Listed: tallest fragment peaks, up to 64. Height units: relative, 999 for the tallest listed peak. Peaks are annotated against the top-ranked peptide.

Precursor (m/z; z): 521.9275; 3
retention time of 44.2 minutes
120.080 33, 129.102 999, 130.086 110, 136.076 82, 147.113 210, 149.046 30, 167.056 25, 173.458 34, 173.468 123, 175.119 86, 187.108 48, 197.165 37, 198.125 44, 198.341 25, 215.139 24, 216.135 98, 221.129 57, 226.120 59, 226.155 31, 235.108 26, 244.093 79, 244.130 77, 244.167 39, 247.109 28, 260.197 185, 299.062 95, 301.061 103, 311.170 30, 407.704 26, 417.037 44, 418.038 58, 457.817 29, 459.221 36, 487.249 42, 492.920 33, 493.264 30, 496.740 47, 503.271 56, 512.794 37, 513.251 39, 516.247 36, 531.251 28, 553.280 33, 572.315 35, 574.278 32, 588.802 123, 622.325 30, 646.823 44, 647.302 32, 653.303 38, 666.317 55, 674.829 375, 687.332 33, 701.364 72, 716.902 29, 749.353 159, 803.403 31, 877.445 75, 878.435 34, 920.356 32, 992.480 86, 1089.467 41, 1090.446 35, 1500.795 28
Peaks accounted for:
* 147.11 = y1 +K
* 260.20 = y2 +L
* 749.35 = y6
* 877.45 = y7 +K
* 992.48 = y8 +D
* 496.74 = y8^2
* 553.28 = y9^2 +L
* 588.80 = y10^2 +A
* 674.83 = y12^2 +GD
* 492.92 = y13^3 +K
* 216.14 = b2 +SK
* 459.22 = b5 +GDA
* 687.33 = b7 +LD
* 129.10 = y1-H2O
* 130.09 = y1-NH3
* 666.32 = y12-NH3^2
* 198.13 = b2-H2O
* 516.25 = parent-NH3^3
* 244.09 = internal-GDA
Call: SKGDALDKC(+58.01)QAELK
Estimated confidence: 99%
Chemical formula: C64H110N18O25S
Calculated monoisotopic mass: 1562.7610 Da
Mass error: -0.2 ppm
Explained intensity: 59%
Bonds covered: 9 of 13
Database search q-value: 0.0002
Source protein: BAR/IMD domain-containing adapter protein 2 (BAIAP2, Q9UQB8)
Location: 129-142
Taxon: Homo sapiens
Observed mass: 1562.761 Da
Residues the ladder does not order: G3-D4, C9-E12

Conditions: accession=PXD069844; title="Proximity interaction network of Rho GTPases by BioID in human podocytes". Sample source (organism): Homo sapiens. Recorded for this sample: material: immortalized podocytes, streptavidin pulldown; treatment: BioID bait Rac1; genotype: nucleotide-free mutant. Protein cleavage by trypsin. Acquired on Orbitrap Fusion.